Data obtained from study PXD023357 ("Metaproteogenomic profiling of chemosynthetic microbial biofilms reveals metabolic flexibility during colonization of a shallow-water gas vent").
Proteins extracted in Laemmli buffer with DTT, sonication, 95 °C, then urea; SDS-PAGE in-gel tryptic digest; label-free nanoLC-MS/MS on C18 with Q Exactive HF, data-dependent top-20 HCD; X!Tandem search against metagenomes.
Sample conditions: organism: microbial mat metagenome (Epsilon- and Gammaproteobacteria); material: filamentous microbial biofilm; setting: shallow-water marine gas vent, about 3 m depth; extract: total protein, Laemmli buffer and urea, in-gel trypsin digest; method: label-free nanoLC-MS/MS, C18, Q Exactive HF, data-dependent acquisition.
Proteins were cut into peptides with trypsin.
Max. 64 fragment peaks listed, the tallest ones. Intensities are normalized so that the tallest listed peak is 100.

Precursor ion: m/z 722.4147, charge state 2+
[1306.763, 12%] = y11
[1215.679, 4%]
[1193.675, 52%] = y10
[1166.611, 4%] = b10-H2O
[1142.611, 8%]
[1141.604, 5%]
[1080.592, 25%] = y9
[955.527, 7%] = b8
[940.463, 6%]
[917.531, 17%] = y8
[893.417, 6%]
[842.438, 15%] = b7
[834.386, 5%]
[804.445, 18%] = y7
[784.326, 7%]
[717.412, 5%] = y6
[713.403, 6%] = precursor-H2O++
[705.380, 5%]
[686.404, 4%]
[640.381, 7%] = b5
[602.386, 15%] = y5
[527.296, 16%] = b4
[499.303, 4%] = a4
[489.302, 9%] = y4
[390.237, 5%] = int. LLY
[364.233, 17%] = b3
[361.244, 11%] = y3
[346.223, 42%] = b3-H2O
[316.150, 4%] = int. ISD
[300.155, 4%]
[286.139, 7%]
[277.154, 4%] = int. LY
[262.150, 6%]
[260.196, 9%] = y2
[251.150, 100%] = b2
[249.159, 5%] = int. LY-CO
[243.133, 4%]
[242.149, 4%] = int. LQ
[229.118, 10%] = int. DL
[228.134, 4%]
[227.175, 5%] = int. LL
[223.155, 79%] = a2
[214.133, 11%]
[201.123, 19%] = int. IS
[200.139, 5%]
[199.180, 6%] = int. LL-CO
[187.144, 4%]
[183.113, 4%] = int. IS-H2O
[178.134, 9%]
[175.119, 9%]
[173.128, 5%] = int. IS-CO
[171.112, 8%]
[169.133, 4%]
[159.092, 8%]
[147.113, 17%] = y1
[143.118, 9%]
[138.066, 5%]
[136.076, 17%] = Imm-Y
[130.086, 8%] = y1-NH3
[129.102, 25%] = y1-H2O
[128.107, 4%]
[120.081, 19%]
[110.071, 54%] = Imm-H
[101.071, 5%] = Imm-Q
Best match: HLLYISDLQTLK
Estimated confidence: 0.99
Monoisotopic mass: 1442.8133 Da | Precursor error: +1.1 ppm | Explained intensity: 80% | Bonds covered: 11 of 11 | Observed mass: 1442.815 Da